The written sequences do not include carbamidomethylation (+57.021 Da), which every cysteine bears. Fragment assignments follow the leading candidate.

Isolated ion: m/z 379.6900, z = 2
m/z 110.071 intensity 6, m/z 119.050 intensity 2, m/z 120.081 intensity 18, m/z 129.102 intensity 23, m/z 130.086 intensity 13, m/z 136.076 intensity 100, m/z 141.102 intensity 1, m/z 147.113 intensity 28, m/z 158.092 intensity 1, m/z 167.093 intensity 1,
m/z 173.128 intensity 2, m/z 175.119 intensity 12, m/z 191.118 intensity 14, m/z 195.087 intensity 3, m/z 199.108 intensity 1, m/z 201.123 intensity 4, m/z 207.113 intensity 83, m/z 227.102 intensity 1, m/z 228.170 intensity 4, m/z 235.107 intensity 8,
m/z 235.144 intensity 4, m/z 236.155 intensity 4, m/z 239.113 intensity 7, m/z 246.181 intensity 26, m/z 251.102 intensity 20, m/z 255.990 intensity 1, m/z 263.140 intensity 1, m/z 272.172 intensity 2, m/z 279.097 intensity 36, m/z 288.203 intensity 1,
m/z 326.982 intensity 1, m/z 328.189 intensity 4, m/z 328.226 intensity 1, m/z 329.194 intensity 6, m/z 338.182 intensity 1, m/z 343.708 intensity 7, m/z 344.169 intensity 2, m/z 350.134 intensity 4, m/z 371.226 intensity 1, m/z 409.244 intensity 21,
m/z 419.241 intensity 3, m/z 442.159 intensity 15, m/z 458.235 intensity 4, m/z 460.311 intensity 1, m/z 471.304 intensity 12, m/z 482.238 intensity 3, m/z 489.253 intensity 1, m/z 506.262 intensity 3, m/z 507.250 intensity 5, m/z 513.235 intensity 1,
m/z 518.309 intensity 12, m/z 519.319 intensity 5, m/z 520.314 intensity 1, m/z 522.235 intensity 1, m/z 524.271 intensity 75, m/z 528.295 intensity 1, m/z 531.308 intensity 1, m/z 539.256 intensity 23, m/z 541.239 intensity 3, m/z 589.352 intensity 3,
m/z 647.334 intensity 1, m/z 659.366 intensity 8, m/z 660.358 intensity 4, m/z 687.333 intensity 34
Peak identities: 147.113 is y1, 246.181 is y2, 409.244 is y3, 524.271 is y4, 687.333 is y5, 344.169 is y5^2, 235.107 is b2, 350.134 is b3, 129.102 is y1-H2O, 130.086 is y1-NH3, 228.170 is y2-H2O, 506.262 is y4-H2O, 207.113 is a2, 235.144 is int YV-CO, 251.102 is int YN(+0.98)-CO, 263.140 is int YV, 279.097 is int YN(+0.98), 442.159 is int YN(+0.98)Y, 136.076 is immonium Y
Suggested sequence: AYN(+0.98)YVK [almost certain, 99%]
Mods: deamidation on N3 | Elemental formula: C36H51N7O11 | Intensity explained: 72% | From protein: Protein phosphatase Slingshot homolog 1 (SSH1, Q8WYL5) | Residues: 419-424 | Taxon: Homo sapiens | Neutral mass: 757.365 Da | Residues whose order the peaks leave open: none

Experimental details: Sample from Homo sapiens. Protein digestion was performed with trypsin. MS/MS fragmentation: HCD.